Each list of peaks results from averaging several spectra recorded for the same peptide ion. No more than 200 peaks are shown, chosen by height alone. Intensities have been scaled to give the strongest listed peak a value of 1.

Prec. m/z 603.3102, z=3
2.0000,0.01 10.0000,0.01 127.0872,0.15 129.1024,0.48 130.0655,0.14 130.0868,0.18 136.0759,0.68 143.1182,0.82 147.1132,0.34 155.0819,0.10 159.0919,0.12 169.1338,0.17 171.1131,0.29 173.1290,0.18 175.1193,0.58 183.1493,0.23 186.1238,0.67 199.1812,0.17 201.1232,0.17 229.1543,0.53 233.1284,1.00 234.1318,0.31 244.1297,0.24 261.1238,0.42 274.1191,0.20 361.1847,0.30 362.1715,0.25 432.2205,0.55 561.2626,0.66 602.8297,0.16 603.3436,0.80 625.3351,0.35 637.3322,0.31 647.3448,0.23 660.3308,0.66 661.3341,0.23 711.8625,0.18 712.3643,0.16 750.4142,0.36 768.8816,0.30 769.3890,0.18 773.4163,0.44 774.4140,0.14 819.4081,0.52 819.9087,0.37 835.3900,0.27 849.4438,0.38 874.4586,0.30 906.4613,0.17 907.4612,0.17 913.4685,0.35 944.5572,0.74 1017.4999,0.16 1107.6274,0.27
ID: GLTNEALNVTLVEAGER with a sodium ion in place of a proton (+21.982 Da) (unlocalised)
Chance of being right: 0.99
Not ruled out: none
From protein: Type II NADH:quinone oxidoreductase (ndh, P00393)
Taxon: Escherichia coli
Peak labels: a2 143.12, y6 660.33, y5 561.26, y1 175.12, y4 432.22, y15++ 819.41, y7 773.42, y15++ 13C 819.91, y14++ 768.88, y3 361.18, y8 874.46, b2 171.11, b8 835.39, y6 13C 661.33, y13++ 711.86, y14++ 13C 769.39, y13++ 13C 712.36, b10-H2O 1017.50, y7 13C 774.41

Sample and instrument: Taxonomy: Escherichia coli. Fragmented using HCD.